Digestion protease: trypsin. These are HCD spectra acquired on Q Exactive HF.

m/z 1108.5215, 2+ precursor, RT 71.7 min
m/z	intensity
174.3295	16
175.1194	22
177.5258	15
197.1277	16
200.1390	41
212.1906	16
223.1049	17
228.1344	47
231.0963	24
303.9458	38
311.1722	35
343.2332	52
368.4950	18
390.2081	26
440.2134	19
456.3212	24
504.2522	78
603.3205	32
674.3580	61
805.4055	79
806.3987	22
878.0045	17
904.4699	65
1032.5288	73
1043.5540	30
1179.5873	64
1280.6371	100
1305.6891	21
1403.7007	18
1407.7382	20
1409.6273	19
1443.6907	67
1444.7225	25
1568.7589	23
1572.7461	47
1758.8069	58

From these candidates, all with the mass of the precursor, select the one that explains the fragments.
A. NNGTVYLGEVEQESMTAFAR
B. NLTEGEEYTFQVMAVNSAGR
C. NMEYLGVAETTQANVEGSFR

NLTEGEEYTFQVMAVNSAGR, choice B. The b and y ions that match come to 1 for A, 14 for B and 1 for C.

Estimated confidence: secure
Ions assigned: 175.1194 -> y1; 390.2081 -> y4; 504.2522 -> y5; 603.3205 -> y6; 674.3580 -> y7; 805.4055 -> y8; 904.4699 -> y9; 1032.5288 -> y10; 1179.5873 -> y11; 1280.6371 -> y12; 1443.6907 -> y13; 1572.7461 -> y14; 1758.8069 -> y16; 228.1344 -> b2; 311.1722 -> b3-H2O; 440.2134 -> b4-H2O; 200.1390 -> a2; 231.0963 -> internal TE